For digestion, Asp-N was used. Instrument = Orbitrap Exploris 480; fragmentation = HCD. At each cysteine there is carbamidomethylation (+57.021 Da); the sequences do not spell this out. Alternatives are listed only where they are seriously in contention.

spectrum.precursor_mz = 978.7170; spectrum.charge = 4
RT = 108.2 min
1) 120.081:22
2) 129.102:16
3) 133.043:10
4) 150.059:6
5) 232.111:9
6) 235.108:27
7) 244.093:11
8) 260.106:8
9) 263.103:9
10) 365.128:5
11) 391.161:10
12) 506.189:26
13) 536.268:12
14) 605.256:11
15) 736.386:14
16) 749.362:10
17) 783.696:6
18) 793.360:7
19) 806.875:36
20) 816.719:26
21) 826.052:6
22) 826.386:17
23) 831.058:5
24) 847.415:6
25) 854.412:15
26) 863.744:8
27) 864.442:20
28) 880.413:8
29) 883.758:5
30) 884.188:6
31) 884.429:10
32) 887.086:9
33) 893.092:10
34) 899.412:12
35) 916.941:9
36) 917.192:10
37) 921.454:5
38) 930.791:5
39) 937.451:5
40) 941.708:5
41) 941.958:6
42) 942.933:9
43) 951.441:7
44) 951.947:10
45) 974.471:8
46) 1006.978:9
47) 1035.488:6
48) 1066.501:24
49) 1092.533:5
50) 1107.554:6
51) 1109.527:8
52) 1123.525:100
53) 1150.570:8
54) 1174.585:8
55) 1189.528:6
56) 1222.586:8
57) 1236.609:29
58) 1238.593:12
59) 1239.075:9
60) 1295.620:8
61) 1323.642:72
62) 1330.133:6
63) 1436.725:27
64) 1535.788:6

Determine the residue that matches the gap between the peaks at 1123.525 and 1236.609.
The spacing of 113.084 matches leucine or isoleucine (L/I), whose residue mass is 113.084.

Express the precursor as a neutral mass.
The calculation (m/z − 1.00728) × 4 returns 3910.839 Da.

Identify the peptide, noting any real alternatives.
DFQDVKFFENRAN(+0.98)GQSKGFCVISLGSDQSIRMVM 0.95

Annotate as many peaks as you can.
| m/z | ion |
|---|---|
| 1123.525 | y10 |
| 1323.642 | y12 |
| 806.875 | b13(2+) |
| 1236.609 | y11 |
| 1436.725 | y13 |
| 235.108 | a2 |
| 506.189 | b4 |
| 1066.501 | y9 |
| 120.081 | immonium F |
| 864.442 | y7 |
| 826.386 | b14-H2O(2+) |
| 736.386 | y6 |
| 899.412 | b15(2+) |
| 536.268 | y4 |
| 244.093 | internal QD |
| 605.256 | b5 |
| 133.043 | immonium C(cam) |
| 749.362 | b12(2+) |
| 391.161 | b3 |
| 263.103 | b2 |
| 232.111 | internal CV-CO |
| 942.933 | b16(2+) |
| 1006.978 | b17(2+) |
| 880.413 | b7 |
| 863.744 | b22(3+) |
| 1150.570 | y21(2+) |
| 260.106 | internal CV |
| 974.471 | prec-NH3(4+) |
| 1535.788 | y14 |
| 847.415 | y7-NH3 |
| 150.059 | y1 |
| 1035.488 | b18(2+) |
| 826.052 | b21(3+) |
| 365.128 | internal GFC |

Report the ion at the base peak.
It is y10 at m/z 1123.525: the last 10 residues (GSDQSIRMVM), charge 1+.

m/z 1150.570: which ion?
The signal at m/z 1150.570 corresponds to y21(2+), namely the last 21 residues (GQSKGFCVISLGSDQSIRMVM), charge 2+.

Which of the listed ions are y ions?
y1, y4, y6, y7, y9, y10, y11, y12, y13, y14 and y21.

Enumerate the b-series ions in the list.
b2, b3, b4, b5, b7, b12, b13, b15, b16, b17, b18, b21 and b22.